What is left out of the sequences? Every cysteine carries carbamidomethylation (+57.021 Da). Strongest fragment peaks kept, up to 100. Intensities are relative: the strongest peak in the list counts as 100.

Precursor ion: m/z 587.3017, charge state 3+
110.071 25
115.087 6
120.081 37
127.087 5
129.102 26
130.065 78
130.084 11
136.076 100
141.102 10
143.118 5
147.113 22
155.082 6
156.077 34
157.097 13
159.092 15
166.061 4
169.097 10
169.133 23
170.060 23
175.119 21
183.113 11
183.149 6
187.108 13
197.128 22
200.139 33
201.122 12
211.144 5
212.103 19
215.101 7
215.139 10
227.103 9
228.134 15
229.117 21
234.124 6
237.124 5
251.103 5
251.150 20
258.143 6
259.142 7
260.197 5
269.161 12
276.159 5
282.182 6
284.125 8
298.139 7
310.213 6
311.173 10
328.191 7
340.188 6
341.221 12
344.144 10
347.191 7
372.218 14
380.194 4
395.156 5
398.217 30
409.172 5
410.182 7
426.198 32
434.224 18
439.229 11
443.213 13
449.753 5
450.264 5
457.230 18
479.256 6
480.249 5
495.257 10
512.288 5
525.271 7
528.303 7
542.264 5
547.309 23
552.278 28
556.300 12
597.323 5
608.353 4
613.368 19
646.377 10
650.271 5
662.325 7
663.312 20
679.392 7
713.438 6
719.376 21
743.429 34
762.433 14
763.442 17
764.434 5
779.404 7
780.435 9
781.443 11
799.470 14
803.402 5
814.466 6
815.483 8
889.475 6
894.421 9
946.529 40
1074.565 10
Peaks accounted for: {"156.077": "y1+", "552.278": "y5+", "110.071": "imm. H", "229.117": "b2+", "663.312": "y6-NH3+", "251.150": "y2-H2O+", "457.230": "b4+", "269.161": "y2+", "201.122": "a2+", "556.300": "b5+", "495.257": "y4+", "528.303": "a5+", "779.404": "y7+", "662.325": "y6-H2O+", "380.194": "y3-H2O+"}
Proposed peptides:
  LDIDVPNVDVQGPELH (confidence 0.99)
Modified residues: none; Calculated mass: 1758.8788 Da; From protein: AHNAK nucleoprotein (Ahnak, E9Q616); Protein positions: 858-873; Species: Mus musculus; Cleavage: one end was not made by the enzyme; Stretches of unproven order: L1-D2, I3-D4, P6-D9, V10-Q11, P13-E14

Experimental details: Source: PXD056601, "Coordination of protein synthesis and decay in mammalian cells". Source organism: Mus musculus. Digestion enzyme: trypsin. Which instrument and fragmentation? Orbitrap Exploris 480 and HCD.